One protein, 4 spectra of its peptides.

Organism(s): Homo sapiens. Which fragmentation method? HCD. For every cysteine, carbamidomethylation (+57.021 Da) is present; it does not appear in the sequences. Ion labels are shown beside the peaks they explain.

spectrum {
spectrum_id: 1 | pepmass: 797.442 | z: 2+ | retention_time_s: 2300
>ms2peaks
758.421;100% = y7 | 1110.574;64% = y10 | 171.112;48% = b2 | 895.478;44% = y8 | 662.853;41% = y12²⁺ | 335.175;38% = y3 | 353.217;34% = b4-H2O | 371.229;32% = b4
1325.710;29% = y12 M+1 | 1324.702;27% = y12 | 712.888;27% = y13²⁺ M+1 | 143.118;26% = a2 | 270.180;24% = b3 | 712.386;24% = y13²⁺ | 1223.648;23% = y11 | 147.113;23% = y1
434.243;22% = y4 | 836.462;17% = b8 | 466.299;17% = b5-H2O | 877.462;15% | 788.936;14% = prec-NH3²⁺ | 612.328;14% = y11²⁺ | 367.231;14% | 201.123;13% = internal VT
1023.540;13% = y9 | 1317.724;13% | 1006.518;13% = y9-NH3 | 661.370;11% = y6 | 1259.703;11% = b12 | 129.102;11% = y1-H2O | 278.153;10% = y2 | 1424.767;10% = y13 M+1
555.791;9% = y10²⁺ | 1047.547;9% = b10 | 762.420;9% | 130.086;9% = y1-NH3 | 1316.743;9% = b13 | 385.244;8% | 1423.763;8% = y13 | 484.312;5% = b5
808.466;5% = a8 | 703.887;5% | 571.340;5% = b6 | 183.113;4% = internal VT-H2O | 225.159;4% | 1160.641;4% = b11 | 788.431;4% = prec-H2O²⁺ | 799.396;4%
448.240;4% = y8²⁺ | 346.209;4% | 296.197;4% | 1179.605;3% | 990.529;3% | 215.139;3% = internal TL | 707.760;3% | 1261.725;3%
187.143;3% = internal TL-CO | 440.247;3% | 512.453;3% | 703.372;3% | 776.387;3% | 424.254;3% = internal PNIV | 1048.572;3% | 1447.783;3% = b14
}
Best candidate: AVVTLSQHPNIVGMK - 99%

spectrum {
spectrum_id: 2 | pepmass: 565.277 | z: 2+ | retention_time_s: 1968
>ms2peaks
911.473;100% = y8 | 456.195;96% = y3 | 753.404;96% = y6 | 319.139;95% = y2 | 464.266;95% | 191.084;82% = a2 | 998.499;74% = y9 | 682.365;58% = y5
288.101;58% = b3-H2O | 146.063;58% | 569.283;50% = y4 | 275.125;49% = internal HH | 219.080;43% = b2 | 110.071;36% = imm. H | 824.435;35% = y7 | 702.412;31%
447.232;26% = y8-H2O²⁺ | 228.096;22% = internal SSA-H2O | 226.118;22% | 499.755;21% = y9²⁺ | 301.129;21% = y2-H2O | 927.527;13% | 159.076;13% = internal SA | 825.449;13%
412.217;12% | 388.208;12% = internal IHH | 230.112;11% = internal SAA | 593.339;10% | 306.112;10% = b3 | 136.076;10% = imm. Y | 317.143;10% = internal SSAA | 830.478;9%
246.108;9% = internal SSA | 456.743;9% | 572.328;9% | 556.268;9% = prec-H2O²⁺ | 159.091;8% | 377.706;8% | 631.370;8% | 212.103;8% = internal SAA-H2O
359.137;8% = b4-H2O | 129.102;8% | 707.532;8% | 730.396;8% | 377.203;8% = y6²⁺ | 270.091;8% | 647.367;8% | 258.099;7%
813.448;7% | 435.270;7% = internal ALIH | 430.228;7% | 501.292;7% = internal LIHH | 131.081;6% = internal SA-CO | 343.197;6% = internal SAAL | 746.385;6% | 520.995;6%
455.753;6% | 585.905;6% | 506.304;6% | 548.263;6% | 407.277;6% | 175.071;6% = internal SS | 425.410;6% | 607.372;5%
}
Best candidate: MSSAALIHHY - 99%

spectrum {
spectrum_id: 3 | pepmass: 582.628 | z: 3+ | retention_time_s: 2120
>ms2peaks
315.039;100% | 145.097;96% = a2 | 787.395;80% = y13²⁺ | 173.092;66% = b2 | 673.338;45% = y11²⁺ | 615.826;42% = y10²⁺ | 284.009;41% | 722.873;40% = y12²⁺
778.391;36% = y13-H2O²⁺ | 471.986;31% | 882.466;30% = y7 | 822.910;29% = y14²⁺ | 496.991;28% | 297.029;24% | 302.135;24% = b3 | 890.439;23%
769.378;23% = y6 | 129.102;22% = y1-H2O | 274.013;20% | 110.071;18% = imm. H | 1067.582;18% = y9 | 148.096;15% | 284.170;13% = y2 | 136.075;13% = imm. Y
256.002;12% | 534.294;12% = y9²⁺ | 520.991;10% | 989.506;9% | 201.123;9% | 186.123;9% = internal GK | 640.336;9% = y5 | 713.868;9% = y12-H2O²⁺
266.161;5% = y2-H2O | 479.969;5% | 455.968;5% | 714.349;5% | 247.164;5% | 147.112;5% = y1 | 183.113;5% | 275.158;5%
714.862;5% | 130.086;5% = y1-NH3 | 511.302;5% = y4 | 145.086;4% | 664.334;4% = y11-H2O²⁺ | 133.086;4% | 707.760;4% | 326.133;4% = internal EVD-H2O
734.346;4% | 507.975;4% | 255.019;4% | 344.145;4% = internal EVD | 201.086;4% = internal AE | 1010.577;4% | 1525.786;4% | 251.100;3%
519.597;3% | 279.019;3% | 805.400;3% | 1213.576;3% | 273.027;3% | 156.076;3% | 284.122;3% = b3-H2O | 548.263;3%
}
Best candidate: TAEVDYGKLEENLHK - 99%

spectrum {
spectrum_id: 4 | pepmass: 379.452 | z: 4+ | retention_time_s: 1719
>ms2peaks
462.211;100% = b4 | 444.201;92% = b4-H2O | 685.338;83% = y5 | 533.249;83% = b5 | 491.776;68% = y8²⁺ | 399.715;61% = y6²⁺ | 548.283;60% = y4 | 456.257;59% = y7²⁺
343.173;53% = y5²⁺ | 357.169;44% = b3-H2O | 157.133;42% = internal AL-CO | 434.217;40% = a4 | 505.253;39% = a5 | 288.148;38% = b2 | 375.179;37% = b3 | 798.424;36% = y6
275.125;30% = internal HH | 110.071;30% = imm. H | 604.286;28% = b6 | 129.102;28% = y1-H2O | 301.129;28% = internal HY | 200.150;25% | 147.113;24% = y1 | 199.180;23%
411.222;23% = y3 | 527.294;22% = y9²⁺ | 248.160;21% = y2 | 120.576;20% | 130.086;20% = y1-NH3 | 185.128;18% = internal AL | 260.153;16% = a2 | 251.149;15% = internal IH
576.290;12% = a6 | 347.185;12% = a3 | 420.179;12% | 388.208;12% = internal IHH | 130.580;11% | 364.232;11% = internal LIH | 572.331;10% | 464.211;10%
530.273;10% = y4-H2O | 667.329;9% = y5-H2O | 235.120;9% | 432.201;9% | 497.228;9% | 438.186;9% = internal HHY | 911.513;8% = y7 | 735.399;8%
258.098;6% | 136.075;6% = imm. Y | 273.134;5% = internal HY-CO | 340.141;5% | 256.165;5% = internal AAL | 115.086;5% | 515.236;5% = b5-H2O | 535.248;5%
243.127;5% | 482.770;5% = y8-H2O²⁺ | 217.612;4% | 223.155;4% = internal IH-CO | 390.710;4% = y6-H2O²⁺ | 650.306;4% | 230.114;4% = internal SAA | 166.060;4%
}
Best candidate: RMSSAALIHHYTK - 99%

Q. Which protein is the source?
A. 4-hydroxy-2-oxoglutarate aldolase, mitochondrial (HOGA1, Q86XE5).

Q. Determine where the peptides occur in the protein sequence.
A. TAEVDYGKLEENLHK (49-63), RMSSAALIHHYTK (144-156), MSSAALIHHY (145-154), AVVTLSQHPNIVGMK (182-196).

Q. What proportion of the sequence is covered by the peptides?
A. 43 of 327 residues; coverage 13%.